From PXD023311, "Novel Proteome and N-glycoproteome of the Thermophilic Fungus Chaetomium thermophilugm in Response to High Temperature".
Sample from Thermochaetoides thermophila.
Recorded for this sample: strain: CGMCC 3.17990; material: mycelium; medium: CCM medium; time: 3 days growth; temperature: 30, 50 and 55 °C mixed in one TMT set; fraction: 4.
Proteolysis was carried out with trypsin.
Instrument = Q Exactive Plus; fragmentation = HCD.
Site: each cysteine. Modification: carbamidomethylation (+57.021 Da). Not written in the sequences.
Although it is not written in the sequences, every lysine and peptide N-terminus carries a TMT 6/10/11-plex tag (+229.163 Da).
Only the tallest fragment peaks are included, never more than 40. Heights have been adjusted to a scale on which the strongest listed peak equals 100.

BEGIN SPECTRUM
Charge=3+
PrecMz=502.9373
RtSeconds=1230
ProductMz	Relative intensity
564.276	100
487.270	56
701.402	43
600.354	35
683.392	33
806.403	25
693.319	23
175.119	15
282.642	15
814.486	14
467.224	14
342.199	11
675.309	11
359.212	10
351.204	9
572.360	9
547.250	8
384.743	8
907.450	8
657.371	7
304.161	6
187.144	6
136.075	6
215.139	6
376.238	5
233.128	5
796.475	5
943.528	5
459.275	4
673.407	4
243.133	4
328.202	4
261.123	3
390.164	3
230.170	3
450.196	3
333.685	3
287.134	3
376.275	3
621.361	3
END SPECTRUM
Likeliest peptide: EQLTLEPYER
Assignment confidence: firm
Mods: only the fixed ones
Chemical formula: C64[13C]4H108N15[15N]O22
Intensity explained: 90%
Cleavages seen: 9 of 9
Organism: Chaetomium thermophilum
Residues the ladder does not order: none
Peaks accounted for: imm(Y) at 136.075 | y1 at 175.119 | internal LT-CO at 187.144 | internal LT at 215.139 | cleaved tag at 230.170 | internal PY-CO at 233.128 | internal LE at 243.133 | internal PY at 261.123 | y4^2 at 282.642 | y2-NH3 at 287.134 | y2 at 304.161 | b1 at 359.212 | internal EPY at 390.164 | y3-NH3 at 450.196 | a2 at 459.275 | y3 at 467.224 | b2 at 487.270 | y4-NH3 at 547.250 | y4 at 564.276 | a3 at 572.360 | b3 at 600.354 | a4 at 673.407 | y5-H2O at 675.309 | b4-H2O at 683.392 | y5 at 693.319 | b4 at 701.402 | b5-H2O at 796.475 | y6 at 806.403 | b5 at 814.486 | y7 at 907.450 | b6 at 943.528